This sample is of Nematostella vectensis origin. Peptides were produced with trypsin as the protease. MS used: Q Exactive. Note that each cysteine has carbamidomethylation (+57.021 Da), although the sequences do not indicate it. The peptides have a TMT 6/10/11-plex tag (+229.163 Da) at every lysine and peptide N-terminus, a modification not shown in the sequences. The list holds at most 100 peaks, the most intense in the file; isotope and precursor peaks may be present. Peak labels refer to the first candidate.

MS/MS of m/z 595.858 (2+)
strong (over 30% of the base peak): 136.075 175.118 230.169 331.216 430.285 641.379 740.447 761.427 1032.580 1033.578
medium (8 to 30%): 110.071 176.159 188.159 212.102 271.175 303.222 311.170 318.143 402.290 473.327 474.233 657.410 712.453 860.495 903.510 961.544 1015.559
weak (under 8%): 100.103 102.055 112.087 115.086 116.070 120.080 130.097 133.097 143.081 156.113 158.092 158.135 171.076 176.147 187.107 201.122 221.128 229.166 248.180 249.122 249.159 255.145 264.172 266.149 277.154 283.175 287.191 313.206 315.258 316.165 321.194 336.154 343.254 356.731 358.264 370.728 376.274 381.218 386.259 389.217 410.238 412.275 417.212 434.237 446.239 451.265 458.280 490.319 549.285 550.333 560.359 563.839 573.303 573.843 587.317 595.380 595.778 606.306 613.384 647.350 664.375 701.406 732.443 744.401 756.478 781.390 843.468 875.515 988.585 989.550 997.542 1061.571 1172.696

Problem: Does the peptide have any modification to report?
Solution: No modification to report.

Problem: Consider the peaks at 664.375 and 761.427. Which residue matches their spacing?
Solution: A difference of 97.052 is observed; it matches proline (P), residue mass 97.053.

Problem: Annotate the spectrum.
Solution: 175.118 -> y1 +R; 451.265 -> y3 +YI; 550.333 -> y4 +V; 664.375 -> y5 +N; 761.427 -> y6 +P; 381.218 -> y6^2; 860.495 -> y7 +V; 331.216 -> b1 +T; 430.285 -> b2 +V; 641.379 -> b4 +PN; 740.447 -> b5 +V; 903.510 -> b6 +Y; 158.092 -> y1-17; 271.175 -> y2-17; 434.237 -> y3-17; 647.350 -> y5-17; 744.401 -> y6-17; 843.468 -> y7-17; 412.275 -> b2-18; 303.222 -> a1; 402.290 -> a2; 613.384 -> a4; 712.453 -> a5; 875.515 -> a6; 212.102 -> int(PN); 249.159 -> int(YI-28); 277.154 -> int(YI); 311.170 -> int(VPN); 410.238 -> int(VPNV); 474.233 -> int(PNVY); 587.317 -> int(PNVYI); 112.087 -> imm. R-17; 136.075 -> imm. Y; 230.169 -> cleaved tag

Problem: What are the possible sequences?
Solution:
#1 TVPNVYIR (confidence 99%)

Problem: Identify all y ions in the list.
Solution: y1, y3, y4, y5, y6 and y7.